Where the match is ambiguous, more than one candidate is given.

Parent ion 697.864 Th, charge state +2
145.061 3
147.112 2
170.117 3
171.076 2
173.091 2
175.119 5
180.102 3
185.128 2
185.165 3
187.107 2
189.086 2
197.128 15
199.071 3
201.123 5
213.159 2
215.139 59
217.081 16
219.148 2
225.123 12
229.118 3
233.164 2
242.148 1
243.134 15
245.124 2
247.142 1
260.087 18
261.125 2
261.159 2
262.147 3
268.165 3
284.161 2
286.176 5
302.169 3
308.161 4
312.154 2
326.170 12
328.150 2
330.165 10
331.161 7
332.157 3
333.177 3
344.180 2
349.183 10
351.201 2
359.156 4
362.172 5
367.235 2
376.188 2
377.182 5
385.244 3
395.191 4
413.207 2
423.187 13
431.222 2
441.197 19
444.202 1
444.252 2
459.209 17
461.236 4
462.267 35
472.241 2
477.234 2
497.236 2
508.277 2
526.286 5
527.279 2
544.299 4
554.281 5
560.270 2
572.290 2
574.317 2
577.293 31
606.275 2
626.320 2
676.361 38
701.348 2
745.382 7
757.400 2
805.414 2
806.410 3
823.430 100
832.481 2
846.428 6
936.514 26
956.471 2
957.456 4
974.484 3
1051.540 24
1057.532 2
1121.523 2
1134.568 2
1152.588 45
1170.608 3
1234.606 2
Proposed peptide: EITDIFVDISSR
Reliability: 0.99
Mods: none; Chemical formula: C61H99N15O22; Explained intensity: 75%; Protein: Aminoglycoside phosphotransferase domain-containing protein (B9G79_17525, A0A1Z3NCQ3); Residues: 174-185; Observed mass: 1393.713 Da
Peak assignments:
175.119 y1
189.086 internal TD-CO
199.071 internal TD-H2O
201.123 internal IS
215.139 a2
217.081 internal TD
219.148 internal FV-CO
225.123 b2-H2O
229.118 internal DI
233.164 internal IF-CO
243.134 b2
245.124 y2-NH3
247.142 internal FV
261.159 internal IF
262.147 y2
312.154 internal ITD-H2O
326.170 b3-H2O
330.165 internal ITD
332.157 y3-NH3
344.180 b3
349.183 y3
362.172 internal FVD
376.188 internal DIF
441.197 b4-H2O
444.252 y4-H2O
459.209 b4
462.267 y4
477.234 internal TDIF
544.299 a5
554.281 b5-H2O
560.270 y5-NH3
572.290 b5
577.293 y5
676.361 y6
701.348 b6-H2O
805.414 y7-H2O
806.410 y7-NH3
823.430 y7
936.514 y8
1051.540 y9
1134.568 y10-H2O
1152.588 y10
Probably mixed in: SGDVLTALVLM[Oxidation]QTGNIQADK/3 at m/z 697.36, with b2 145.061, y1 147.112, b3 260.087, y3 333.177, b4 359.156, y4 461.236, b5 472.241, y5 574.317, y7 745.382, y8 846.428, y9 974.484, y10 1121.523, y11 1234.606

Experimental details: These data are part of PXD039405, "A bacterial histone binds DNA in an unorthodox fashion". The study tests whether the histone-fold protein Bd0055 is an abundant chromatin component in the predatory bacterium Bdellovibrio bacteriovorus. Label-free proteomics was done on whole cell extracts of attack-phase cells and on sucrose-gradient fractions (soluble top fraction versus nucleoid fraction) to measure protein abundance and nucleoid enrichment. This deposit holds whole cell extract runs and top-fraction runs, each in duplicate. Conditions of this sample: organism: Bdellovibrio bacteriovorus; material: cells; extract: whole cell extract; method: Q Exactive, HCD, 120 min gradient. Digested with trypsin. The technique used to fragment the peptides was HCD.